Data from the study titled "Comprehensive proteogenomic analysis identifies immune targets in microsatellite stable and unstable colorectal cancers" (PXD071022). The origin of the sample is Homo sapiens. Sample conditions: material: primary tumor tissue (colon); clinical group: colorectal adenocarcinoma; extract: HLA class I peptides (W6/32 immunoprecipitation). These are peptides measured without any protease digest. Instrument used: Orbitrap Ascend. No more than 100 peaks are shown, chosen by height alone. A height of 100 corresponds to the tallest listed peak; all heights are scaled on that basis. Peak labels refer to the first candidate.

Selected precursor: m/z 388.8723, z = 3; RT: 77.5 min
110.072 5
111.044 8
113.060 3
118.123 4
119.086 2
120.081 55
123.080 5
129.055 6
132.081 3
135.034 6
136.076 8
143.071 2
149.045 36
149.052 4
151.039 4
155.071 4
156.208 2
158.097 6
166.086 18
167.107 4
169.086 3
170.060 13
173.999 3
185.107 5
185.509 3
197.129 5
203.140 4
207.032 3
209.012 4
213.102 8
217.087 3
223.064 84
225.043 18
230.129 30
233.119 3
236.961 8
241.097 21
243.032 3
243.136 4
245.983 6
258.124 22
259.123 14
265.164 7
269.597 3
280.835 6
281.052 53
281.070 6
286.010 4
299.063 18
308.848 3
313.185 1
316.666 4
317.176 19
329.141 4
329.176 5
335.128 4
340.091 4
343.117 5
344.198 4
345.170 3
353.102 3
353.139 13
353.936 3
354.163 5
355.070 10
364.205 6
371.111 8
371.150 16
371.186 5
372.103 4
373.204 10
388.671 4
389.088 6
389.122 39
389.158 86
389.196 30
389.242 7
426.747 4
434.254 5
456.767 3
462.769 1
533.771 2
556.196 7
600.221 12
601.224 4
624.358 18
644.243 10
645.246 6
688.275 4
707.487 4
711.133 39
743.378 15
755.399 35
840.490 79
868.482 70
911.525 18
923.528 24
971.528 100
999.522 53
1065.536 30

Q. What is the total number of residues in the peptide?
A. Length: 9 residues.

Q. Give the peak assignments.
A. 166.086 = y1+; 1065.536 = y8+; 197.129 = b2+; 624.358 = b5+; 755.399 = b6+; 868.482 = b7+; 999.522 = b8+; 840.490 = a7+; 971.528 = a8+; 120.081 = immonium F

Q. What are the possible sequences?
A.
1) VPRDRMLMF (confidence 95%)

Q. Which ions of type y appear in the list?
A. y1 and y8.

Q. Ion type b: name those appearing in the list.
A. b2, b5, b6, b7 and b8.

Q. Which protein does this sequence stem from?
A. Ral guanine nucleotide dissociation stimulator-like 1 (RGL1, Q9NZL6), residues 350 to 358.